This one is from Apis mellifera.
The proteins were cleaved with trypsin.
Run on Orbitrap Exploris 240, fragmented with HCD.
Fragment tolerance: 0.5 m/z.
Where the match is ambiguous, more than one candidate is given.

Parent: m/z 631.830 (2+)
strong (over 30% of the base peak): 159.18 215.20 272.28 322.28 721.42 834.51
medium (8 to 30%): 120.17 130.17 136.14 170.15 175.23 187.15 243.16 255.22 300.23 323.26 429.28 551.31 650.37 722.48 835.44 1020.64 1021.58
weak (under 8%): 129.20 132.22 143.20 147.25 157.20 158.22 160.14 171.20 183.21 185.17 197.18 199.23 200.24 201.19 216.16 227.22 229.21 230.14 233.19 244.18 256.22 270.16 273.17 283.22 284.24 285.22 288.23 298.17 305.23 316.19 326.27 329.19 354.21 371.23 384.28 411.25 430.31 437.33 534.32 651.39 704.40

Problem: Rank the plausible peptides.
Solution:
1. LEWIAVNDFR (0.99)

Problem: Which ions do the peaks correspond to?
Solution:
- Imm-F, 120.17
- y1-H2O, 157.20
- Imm-W, 159.18
- y1, 175.23
- a2, 215.20
- b2, 243.16
- y2-NH3, 305.23
- y2, 322.28
- b3-H2O, 411.25
- b3, 429.28
- b3 isotope, 430.31
- y3, 437.33
- y4-NH3, 534.32
- y4, 551.31
- y5, 650.37
- y5 isotope, 651.39
- y6-NH3, 704.40
- y6, 721.42
- y6 isotope, 722.48
- y7, 834.51
- y7 isotope, 835.44
- y8, 1020.64
- y8 isotope, 1021.58

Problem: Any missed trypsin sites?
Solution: The peptide contains none.

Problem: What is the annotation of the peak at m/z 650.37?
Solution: The peak at m/z 650.37 belongs to y5, i.e. the last 5 residues (VNDFR), charge 1+.

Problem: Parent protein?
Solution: Golgi apparatus protein 1 isoform X1 (413732, A0A7M7R6P1), residues 182 to 191.

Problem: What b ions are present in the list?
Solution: b2 and b3.